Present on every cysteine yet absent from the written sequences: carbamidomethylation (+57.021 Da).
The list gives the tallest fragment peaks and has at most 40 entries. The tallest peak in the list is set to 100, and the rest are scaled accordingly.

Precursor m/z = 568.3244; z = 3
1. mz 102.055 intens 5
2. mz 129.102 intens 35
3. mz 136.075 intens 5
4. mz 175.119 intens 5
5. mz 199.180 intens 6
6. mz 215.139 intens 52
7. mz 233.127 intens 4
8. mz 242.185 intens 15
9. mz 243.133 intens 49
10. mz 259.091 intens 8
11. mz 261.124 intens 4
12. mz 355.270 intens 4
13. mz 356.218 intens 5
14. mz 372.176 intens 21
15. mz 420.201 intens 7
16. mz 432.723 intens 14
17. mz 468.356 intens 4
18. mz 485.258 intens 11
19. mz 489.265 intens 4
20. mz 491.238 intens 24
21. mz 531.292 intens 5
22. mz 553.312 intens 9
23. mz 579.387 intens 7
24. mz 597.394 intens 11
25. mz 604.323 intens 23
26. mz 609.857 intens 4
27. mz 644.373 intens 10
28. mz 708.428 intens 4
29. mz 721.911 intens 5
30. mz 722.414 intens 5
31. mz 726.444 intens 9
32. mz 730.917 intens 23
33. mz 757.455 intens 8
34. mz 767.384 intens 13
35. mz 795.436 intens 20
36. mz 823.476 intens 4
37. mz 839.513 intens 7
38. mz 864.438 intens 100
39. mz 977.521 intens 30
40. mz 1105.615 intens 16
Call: IEELIKLPYLANMR
Confidence in the match: high, 99%
Modifications: none
Elemental formula: C78H131N19O21S
Theoretical neutral mass: 1701.9488 Da
Share of listed intensity explained: 85%
Bond coverage: 12 of 13
Stretches of unproven order: N12-M13
Labelled peaks:
1. mz 102.055 intens 5 = immonium E
2. mz 129.102 intens 35 = none
3. mz 136.075 intens 5 = immonium Y
4. mz 175.119 intens 5 = y(1)
5. mz 199.180 intens 6 = none
6. mz 215.139 intens 52 = a(2)
7. mz 233.127 intens 4 = internal PY-CO
8. mz 242.185 intens 15 = internal IK
9. mz 243.133 intens 49 = b(2)
10. mz 259.091 intens 8 = internal EE
11. mz 261.124 intens 4 = internal PY
12. mz 355.270 intens 4 = internal LIK
13. mz 356.218 intens 5 = internal ELI
14. mz 372.176 intens 21 = b(3)
15. mz 420.201 intens 7 = y(3)
16. mz 432.723 intens 14 = y(7)++
17. mz 468.356 intens 4 = internal LIKL
18. mz 485.258 intens 11 = b(4)
19. mz 489.265 intens 4 = y(8)++
20. mz 491.238 intens 24 = y(4)
21. mz 531.292 intens 5 = none
22. mz 553.312 intens 9 = y(9)++
23. mz 579.387 intens 7 = none
24. mz 597.394 intens 11 = none
25. mz 604.323 intens 23 = y(5)
26. mz 609.857 intens 4 = y(10)++
27. mz 644.373 intens 10 = none
28. mz 708.428 intens 4 = b(6)-H2O
29. mz 721.911 intens 5 = y(12)-H2O++
30. mz 722.414 intens 5 = y(12)-H2O++ isotope
31. mz 726.444 intens 9 = b(6)
32. mz 730.917 intens 23 = y(12)++
33. mz 757.455 intens 8 = none
34. mz 767.384 intens 13 = y(6)
35. mz 795.436 intens 20 = y(13)++
36. mz 823.476 intens 4 = none
37. mz 839.513 intens 7 = none
38. mz 864.438 intens 100 = y(7)
39. mz 977.521 intens 30 = y(8)
40. mz 1105.615 intens 16 = y(9)

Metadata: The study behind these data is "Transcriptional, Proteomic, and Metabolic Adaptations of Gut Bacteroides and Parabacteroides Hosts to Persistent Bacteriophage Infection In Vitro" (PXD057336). Digestion: trypsin. How were the spectra acquired? On Orbitrap Exploris 480, using HCD.